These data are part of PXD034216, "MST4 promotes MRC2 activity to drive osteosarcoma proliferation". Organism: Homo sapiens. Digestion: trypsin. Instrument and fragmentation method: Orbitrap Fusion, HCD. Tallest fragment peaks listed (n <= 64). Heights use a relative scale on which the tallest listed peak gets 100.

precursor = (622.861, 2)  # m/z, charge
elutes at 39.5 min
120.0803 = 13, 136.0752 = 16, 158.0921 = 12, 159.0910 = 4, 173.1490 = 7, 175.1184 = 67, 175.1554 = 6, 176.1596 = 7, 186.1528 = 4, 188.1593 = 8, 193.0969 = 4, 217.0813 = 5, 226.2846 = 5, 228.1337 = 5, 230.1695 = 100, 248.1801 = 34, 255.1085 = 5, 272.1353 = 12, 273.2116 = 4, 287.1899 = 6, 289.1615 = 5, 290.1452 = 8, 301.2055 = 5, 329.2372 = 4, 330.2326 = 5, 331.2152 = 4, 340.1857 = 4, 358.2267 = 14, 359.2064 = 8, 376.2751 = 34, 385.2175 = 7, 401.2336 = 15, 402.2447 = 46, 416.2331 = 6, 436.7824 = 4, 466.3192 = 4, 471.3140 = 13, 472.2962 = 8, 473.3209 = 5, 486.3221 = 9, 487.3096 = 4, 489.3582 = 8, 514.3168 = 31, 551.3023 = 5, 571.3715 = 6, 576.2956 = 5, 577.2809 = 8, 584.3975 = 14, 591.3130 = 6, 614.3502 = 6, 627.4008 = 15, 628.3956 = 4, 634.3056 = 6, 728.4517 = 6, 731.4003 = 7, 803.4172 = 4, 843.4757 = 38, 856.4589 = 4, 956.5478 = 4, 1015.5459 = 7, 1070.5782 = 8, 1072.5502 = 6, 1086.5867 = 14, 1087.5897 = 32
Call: [+229.1629]-GNLITDLNR
Confidence: 99%
Could also be: -
Formula: C50[13C]4H94N15[15N]O17
Calculated mass: 1243.7087 Da
Matched intensity: 49%
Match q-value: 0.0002
Protein match: Centrosome and spindle pole-associated protein 1 (CSPP1, Q1MSJ5)
Taxon: Homo sapiens
Precursor neutral mass: 1243.707 Da
Fragment matches:
230.1695,cleaved tag
175.1184,y1
402.2447,y3
843.4757,b6
514.3168,b3
401.2336,b2
627.4008,b4
158.0921,y1-17
272.1353,y2-17
486.3221,a3
385.2175,y3-17
731.4003,y6
614.3502,parent-17(2+)
287.1899,b1
728.4517,b5
289.1615,y2